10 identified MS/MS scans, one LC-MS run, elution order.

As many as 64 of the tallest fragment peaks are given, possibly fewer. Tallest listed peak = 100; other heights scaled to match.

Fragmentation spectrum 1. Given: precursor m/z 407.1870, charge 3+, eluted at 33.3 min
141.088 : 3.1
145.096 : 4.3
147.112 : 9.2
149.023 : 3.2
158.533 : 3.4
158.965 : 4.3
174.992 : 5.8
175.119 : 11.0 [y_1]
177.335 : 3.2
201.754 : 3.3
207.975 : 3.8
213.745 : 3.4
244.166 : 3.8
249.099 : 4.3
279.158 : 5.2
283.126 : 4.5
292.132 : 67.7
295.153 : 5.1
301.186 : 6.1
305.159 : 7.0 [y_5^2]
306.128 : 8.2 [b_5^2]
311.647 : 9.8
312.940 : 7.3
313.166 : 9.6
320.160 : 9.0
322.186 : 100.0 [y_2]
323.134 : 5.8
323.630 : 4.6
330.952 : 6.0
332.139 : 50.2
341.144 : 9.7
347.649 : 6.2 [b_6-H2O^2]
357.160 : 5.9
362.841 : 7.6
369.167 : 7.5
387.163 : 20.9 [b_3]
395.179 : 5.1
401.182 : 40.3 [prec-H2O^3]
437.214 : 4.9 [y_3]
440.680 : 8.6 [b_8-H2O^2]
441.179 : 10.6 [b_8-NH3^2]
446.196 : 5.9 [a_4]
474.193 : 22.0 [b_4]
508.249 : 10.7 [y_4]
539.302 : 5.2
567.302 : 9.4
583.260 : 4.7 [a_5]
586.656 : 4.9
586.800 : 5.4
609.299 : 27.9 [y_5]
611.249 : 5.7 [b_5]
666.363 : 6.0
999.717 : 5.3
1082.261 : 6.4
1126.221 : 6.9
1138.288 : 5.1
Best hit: DRDSHTADFR
Chance of being right: 0.99
Modified residues: none | Chemical formula: C49H74N18O19 | Intensity explained: 47%

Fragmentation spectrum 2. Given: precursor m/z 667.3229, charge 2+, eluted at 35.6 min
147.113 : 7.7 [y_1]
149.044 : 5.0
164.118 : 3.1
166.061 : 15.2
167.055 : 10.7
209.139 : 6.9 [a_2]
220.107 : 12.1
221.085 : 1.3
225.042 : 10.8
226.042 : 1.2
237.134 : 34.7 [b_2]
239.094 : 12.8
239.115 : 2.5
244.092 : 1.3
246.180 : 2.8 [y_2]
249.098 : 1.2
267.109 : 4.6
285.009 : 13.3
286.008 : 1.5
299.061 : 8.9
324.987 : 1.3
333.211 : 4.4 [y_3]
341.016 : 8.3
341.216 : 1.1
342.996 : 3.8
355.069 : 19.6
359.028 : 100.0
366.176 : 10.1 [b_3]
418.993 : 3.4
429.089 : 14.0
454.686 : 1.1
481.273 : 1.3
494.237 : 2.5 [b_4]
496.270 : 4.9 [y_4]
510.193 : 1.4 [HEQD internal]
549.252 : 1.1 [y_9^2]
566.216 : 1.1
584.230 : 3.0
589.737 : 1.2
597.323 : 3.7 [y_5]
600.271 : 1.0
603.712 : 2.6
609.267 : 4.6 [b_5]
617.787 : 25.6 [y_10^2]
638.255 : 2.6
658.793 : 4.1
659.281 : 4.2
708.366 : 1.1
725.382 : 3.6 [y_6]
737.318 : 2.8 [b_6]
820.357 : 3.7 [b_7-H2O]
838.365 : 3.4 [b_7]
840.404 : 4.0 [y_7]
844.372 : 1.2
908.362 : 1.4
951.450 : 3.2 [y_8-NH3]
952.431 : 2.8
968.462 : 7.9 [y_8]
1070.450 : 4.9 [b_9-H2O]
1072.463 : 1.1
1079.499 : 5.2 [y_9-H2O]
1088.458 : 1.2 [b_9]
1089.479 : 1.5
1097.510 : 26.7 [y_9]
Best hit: VHEQDQTYSVK
Chance of being right: 0.99
Modified residues: none | Chemical formula: C57H88N16O21 | Intensity explained: 38%

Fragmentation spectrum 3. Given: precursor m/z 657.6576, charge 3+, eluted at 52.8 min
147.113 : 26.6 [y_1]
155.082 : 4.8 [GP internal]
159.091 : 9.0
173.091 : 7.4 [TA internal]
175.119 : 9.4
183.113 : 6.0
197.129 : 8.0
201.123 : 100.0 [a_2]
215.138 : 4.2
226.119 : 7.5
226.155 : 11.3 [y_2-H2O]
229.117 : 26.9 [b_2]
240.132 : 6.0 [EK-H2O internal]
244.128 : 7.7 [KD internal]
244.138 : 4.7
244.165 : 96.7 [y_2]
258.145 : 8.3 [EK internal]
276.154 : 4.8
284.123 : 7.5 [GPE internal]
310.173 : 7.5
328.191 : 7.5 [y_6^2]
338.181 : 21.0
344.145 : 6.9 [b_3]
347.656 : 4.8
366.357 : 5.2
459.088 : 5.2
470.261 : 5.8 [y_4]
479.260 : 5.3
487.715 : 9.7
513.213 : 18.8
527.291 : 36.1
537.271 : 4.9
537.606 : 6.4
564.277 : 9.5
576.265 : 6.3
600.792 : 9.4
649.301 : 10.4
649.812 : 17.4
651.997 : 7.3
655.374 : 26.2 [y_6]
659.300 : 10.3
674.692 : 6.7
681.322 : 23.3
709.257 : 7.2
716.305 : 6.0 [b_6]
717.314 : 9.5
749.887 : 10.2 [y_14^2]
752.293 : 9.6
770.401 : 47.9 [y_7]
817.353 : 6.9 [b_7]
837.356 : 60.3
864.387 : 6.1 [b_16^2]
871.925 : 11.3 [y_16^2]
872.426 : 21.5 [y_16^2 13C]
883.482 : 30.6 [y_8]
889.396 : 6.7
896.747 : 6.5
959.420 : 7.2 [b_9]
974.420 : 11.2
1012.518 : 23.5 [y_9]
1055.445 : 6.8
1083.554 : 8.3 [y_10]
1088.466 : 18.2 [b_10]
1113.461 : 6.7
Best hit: DLDEKDTAAELDKGPEPK
Chance of being right: 0.99
Modified residues: none | Chemical formula: C83H135N21O34 | Intensity explained: 58%

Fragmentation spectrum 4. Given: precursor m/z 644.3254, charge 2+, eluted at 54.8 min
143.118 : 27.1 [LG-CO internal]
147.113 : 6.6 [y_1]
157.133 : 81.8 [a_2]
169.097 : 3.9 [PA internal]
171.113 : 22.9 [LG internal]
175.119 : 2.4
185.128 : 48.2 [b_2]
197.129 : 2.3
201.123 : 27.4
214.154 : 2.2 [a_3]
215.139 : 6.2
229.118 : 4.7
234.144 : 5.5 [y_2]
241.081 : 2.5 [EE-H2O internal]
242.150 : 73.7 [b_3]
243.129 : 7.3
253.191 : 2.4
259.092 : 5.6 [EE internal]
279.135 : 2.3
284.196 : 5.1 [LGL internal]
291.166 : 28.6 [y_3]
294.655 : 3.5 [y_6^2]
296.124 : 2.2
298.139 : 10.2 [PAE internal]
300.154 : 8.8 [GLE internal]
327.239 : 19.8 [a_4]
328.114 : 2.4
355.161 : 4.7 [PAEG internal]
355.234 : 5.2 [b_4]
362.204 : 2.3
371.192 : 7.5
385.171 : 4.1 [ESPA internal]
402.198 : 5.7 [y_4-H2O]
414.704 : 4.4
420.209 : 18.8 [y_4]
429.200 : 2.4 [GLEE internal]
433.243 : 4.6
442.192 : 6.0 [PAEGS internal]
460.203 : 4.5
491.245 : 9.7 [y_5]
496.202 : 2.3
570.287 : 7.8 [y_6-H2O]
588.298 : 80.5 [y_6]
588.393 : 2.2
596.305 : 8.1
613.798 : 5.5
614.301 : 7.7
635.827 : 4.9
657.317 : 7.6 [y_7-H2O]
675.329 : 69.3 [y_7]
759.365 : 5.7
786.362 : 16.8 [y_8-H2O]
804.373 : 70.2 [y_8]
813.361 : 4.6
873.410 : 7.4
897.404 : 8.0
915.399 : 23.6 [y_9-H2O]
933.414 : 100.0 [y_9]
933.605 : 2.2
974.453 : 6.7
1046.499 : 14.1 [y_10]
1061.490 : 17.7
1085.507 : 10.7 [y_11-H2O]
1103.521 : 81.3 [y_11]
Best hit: ALGLEESPAEGSK
Chance of being right: 0.99
Modified residues: none | Chemical formula: C54H90N14O22 | Intensity explained: 84%

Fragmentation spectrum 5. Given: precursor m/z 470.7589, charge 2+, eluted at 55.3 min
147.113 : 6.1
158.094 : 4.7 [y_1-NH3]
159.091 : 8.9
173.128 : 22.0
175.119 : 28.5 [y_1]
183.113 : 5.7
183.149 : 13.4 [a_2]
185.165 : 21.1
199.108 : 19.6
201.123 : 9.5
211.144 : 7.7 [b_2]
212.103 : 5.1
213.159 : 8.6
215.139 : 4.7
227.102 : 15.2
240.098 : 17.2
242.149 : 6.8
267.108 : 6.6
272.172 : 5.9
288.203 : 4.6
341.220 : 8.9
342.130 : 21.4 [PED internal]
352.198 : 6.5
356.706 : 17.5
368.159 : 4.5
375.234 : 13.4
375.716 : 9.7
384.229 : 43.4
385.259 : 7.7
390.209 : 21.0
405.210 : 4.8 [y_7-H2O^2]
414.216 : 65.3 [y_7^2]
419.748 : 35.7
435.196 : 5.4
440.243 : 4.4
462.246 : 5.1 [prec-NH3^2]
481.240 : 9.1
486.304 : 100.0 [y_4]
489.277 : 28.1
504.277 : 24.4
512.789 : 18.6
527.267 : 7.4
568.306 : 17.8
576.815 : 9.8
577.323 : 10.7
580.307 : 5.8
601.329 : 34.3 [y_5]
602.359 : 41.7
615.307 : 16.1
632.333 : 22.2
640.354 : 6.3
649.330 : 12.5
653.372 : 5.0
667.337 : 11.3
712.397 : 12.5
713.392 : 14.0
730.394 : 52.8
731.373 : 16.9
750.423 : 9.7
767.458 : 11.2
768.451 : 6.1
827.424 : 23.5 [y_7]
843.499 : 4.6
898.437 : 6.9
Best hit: LPEDPITR
Chance of being right: 0.98
Modified residues: none | Chemical formula: C41H69N11O14 | Intensity explained: 30%

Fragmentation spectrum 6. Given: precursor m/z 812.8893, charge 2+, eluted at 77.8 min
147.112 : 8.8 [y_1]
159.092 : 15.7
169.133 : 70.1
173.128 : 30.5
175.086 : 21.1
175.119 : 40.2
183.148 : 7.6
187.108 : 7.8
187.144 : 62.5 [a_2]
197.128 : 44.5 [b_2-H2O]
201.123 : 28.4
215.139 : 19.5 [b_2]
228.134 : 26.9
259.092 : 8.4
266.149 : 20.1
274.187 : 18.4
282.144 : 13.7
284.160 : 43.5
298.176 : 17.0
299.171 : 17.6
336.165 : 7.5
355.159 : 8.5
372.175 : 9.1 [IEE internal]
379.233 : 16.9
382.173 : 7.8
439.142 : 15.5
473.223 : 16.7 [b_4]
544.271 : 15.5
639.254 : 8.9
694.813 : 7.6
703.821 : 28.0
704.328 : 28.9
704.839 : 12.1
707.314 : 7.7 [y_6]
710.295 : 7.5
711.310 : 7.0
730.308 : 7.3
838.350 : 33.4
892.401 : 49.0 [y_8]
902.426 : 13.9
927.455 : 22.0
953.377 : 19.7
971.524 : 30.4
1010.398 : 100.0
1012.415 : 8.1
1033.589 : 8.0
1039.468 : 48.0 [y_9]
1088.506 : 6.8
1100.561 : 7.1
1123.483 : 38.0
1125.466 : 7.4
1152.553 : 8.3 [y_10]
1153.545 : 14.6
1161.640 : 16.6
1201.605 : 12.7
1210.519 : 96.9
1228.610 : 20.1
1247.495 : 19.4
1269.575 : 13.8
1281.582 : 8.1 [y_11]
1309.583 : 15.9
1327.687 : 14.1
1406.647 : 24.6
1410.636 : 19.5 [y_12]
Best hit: TIEELFGQQEDTSK
Chance of being right: 0.99
Modified residues: none | Chemical formula: C69H109N17O28 | Intensity explained: 21%

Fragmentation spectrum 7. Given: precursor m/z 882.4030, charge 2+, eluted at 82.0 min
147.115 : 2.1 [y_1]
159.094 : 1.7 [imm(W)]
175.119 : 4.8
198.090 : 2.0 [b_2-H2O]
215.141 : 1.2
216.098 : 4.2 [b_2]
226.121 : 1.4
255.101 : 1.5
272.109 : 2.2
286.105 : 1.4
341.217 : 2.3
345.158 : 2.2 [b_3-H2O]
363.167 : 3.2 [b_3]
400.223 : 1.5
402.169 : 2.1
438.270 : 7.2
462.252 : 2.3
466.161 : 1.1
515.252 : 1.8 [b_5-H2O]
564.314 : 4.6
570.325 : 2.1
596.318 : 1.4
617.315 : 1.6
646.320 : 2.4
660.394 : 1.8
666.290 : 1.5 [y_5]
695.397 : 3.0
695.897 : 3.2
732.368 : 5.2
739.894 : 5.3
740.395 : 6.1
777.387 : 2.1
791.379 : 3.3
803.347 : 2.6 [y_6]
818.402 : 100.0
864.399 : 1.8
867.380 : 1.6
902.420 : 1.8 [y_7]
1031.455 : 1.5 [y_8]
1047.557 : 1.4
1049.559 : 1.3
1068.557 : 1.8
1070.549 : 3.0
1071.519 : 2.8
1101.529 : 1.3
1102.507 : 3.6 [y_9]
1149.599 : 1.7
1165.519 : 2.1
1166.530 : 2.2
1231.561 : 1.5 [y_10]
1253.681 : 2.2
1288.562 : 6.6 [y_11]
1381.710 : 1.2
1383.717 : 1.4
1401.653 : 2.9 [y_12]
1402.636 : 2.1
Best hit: NTFLGEAEVHMDSWK
Chance of being right: 0.99
Modified residues: none | Chemical formula: C78H114N20O25S | Intensity explained: 16%

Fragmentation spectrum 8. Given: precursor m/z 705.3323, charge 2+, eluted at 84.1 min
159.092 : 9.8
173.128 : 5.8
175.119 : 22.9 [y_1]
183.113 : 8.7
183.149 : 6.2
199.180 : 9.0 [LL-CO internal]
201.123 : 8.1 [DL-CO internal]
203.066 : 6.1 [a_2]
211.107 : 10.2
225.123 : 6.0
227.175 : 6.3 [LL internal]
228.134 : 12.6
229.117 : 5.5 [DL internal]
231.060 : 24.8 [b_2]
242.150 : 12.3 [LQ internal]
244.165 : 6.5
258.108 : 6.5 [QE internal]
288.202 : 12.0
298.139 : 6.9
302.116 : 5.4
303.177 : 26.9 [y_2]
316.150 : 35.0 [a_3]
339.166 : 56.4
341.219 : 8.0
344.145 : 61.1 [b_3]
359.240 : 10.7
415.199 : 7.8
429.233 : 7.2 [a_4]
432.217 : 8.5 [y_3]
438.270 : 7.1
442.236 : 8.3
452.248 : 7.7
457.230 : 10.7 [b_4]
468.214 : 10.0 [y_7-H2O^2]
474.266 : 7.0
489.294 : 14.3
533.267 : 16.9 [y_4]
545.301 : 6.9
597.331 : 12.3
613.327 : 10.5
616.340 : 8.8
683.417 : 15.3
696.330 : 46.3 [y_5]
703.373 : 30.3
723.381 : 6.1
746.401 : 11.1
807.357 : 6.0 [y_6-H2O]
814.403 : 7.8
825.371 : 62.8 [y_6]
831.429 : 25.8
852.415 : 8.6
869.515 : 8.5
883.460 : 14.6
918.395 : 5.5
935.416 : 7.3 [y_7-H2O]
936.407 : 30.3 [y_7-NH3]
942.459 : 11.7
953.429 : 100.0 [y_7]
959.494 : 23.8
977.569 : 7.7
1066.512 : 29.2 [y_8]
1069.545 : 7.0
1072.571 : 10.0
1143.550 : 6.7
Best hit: DDLLQEYTEQR
Chance of being right: 0.99
Modified residues: none | Chemical formula: C59H92N16O24 | Intensity explained: 55%

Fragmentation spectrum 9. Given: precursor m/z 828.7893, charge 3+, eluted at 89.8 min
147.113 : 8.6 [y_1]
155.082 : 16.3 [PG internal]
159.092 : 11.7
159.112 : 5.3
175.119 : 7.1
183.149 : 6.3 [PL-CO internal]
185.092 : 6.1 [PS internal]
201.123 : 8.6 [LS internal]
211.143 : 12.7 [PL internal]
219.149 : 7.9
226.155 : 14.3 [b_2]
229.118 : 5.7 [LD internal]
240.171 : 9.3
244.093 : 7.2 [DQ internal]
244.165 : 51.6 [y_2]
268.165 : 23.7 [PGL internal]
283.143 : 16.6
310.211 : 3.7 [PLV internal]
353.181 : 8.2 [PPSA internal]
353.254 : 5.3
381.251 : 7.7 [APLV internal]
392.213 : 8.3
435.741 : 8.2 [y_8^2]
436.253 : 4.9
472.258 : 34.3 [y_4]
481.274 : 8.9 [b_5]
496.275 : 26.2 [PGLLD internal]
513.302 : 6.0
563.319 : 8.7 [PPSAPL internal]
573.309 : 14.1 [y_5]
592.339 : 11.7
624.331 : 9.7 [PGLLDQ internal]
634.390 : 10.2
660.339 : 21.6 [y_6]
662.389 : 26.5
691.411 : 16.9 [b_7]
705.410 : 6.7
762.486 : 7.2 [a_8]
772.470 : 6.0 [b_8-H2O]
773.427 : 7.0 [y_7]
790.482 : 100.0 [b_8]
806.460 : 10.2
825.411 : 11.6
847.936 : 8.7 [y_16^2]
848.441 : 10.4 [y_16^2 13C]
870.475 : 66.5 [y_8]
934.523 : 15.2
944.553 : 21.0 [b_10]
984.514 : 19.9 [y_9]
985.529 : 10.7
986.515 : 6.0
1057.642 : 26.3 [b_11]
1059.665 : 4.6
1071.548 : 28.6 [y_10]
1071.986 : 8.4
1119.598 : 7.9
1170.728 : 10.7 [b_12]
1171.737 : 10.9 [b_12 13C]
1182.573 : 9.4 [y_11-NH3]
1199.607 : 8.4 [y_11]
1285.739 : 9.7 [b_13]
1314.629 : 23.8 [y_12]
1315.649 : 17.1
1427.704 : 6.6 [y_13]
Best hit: KPPSAPLVPGLLDQSNPLSTPMPK
Chance of being right: 0.99
Modified residues: none | Chemical formula: C112H186N28O33S | Intensity explained: 76%

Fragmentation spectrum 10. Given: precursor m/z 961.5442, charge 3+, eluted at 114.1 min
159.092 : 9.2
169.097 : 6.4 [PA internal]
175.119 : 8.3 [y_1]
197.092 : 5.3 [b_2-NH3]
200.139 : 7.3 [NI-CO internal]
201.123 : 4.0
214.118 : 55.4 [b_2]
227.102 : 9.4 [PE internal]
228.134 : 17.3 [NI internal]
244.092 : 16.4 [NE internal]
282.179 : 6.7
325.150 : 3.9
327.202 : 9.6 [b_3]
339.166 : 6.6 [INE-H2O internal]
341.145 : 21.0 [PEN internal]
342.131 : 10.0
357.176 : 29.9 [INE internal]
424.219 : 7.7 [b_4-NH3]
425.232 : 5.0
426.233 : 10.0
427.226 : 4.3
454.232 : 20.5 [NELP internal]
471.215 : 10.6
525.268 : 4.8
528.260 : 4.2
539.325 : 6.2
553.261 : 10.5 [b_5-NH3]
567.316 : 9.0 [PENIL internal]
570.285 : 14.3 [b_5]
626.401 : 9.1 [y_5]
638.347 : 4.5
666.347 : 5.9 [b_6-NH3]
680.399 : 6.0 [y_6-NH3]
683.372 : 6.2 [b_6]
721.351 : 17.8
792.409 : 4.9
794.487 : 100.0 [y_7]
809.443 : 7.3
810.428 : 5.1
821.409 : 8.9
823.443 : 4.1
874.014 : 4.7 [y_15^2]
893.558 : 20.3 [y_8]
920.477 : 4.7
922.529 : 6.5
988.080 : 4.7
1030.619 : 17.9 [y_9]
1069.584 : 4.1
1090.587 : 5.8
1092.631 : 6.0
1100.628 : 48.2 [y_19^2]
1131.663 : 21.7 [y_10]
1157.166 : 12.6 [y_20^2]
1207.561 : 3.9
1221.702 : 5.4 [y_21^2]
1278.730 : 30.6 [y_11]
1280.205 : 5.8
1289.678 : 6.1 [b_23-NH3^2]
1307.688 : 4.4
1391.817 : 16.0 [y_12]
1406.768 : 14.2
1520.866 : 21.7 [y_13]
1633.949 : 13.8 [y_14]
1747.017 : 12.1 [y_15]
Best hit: VNINELPENILLELFTHVPAPQLLR
Chance of being right: 0.99
Modified residues: none | Chemical formula: C133H216N34O37 | Intensity explained: 76%

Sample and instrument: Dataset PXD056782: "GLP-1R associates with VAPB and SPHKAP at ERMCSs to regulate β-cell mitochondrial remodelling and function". The sample was taken from Rattus norvegicus. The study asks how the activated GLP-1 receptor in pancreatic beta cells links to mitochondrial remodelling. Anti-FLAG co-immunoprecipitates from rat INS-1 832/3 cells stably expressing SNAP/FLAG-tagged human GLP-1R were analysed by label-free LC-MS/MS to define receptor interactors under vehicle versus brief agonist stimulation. Sample details: material: beta cell line (insulinoma cells); extract: anti-FLAG co-immunoprecipitate, on-bead tryptic digest. Proteins were digested with trypsin. Run on Q Exactive, fragmented with HCD.